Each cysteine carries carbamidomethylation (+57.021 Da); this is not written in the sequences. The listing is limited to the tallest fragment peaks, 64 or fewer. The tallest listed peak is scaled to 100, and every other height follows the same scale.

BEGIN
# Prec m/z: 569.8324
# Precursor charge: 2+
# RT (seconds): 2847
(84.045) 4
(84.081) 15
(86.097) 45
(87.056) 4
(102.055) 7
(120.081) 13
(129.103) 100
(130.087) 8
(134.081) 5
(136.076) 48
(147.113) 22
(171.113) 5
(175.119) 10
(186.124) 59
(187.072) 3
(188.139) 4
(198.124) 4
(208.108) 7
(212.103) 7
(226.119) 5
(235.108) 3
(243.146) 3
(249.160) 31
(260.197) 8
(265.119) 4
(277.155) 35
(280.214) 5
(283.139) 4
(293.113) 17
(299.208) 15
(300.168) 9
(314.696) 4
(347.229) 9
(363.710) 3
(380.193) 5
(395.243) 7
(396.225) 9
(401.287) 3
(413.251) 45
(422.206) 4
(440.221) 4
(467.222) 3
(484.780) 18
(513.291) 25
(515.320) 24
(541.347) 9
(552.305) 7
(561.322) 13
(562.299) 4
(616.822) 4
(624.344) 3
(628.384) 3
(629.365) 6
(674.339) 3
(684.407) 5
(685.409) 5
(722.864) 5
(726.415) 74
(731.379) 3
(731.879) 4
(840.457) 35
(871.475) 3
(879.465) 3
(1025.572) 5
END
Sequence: IGKNPNPASIK (almost certain)
Molecular formula: C50H87N15O15; Monoisotopic mass: 1137.6506 Da; Error: -0.3 ppm; Backbone bonds with an ion: 9 of 10; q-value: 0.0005; Protein match: Photosystem I reaction center subunit II (psaD, D1J785); Residues: 120-130; Species: Ectocarpus siliculosus; Peptide ends: one end was not made by the enzyme; Residues whose order the peaks leave open: P7-A8
Labelled peaks: 84.081: imm K-NH3, 86.097: imm L/I, 87.056: imm N, 129.103: y1-H2O, 130.087: y1-NH3, 147.113: y1, 171.113: b2, 186.124: int GK, 212.103: int NP, 243.146: int KN, 249.160: y5-H2O^2, 260.197: y2, 283.139: int NPA, 299.208: b3, 300.168: int GKN, 347.229: y3, 363.710: y7^2, 380.193: int PNPA, 395.243: b4-H2O, 396.225: b4-NH3, 413.251: b4, 467.222: int PNPAS, 484.780: y9^2, 513.291: y10^2, 515.320: y5, 561.322: parent-NH3^2, 624.344: b6, 629.365: y6, 726.415: y7, 840.457: y8, 879.465: b9, 1025.572: y10

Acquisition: The sample was taken from Ectocarpus siliculosus. Conditions of this sample: strain: Ec32; material: histones from isolated nuclei; extract: acid-extracted histones, SDS-PAGE gel band, protease digest. Digestion enzyme: trypsin. Mass spectrometer Q Exactive HF-X, fragmentation HCD.